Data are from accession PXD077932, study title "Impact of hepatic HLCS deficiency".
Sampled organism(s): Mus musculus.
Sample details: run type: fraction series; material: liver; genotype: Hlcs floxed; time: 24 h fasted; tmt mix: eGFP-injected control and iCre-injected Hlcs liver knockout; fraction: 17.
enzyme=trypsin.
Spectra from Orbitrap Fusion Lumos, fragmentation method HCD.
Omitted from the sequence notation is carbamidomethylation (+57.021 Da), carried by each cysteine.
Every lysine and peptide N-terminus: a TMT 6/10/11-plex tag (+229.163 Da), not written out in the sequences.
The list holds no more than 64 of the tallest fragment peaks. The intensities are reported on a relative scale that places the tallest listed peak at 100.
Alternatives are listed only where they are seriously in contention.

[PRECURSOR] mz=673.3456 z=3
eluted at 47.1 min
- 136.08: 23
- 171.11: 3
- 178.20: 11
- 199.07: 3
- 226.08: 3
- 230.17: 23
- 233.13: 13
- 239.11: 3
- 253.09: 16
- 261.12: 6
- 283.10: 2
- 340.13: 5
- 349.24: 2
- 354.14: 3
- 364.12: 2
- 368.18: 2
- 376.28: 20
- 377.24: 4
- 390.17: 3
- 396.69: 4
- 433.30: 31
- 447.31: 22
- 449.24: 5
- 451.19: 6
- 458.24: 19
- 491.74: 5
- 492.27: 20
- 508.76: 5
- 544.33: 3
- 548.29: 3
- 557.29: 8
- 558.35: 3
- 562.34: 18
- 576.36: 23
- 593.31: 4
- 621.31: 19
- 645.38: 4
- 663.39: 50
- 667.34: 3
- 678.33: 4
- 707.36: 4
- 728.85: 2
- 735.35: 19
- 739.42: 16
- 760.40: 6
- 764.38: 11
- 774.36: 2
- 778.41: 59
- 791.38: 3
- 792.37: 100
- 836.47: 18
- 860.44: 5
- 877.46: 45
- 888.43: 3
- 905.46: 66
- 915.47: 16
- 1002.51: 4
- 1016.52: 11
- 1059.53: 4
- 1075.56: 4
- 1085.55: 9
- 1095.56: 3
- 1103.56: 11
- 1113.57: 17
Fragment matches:
- y1, 376.28
- y2, 433.30
- y3, 562.34
- y4, 663.39
- y5, 778.41
- y6, 915.47
- y6^2, 458.24
- y7, 1016.52
- y7^2, 508.76
- y8, 1113.57
- y8^2, 557.29
- b1, 377.24
- b2, 492.27
- b3, 621.31
- b4, 735.35
- b5, 792.37
- b6, 905.46
- b7, 1002.51
- b8, 1103.56
- b10^2, 678.33
- b11^2, 728.85
- y3-H2O, 544.33
- y4-H2O, 645.38
- y5-H2O, 760.40
- y6-H2O^2, 449.24
- y8-H2O, 1095.56
- y8-H2O^2, 548.29
- b5-H2O, 774.36
- b6-NH3, 888.43
- b8-H2O, 1085.55
- a1, 349.24
- a3, 593.31
- a4, 707.36
- a5, 764.38
- a6, 877.46
- a8, 1075.56
- precursor-H2O^3, 667.34
- int(GL), 171.11
- int(TH), 239.11
- int(HD), 253.09
- int(THD), 354.14
- int(PTHD), 451.19
- cleaved tag, 230.17
Suggested sequence: FDENGLPTHDTEGK
Confidence: very high, 99%
Chemical formula: C82[13C]8H138N20[15N]2O30
Precursor mass error: -0.4 ppm
Explained intensity: 79%
Backbone bonds with an ion: 13 of 13
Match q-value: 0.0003
Stretches of unproven order: none